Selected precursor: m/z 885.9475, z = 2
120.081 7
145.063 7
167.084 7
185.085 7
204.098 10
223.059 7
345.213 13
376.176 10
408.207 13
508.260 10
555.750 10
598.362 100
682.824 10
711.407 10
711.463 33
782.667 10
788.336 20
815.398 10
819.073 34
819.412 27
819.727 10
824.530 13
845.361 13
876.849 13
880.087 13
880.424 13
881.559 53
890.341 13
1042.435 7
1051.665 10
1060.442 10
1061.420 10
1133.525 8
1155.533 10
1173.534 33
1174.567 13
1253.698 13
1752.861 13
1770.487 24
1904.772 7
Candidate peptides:
1) SEEGDSDGLGIIPGVVAR: 0.90
PTMs: none
Molecular formula: C74H123N21O29
Calculated mass: 1769.8796 Da
Precursor mass error: +0.5 ppm
Intensity explained: 45%
Bond coverage: 6 of 17
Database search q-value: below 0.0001
Assignments: y6+ = 598.362 | y7+ = 711.463 | y8+ = 824.530 | y9+ = 881.559 | b9+ = 890.341 | b11-H2O+ = 1042.435 | y11+ = 1051.665 | b11+ = 1060.442 | b12-H2O+ = 1155.533 | b12+ = 1173.534 | y13+ = 1253.698

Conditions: The sample was digested using trypsin. MS instrument: TripleTOF 5600.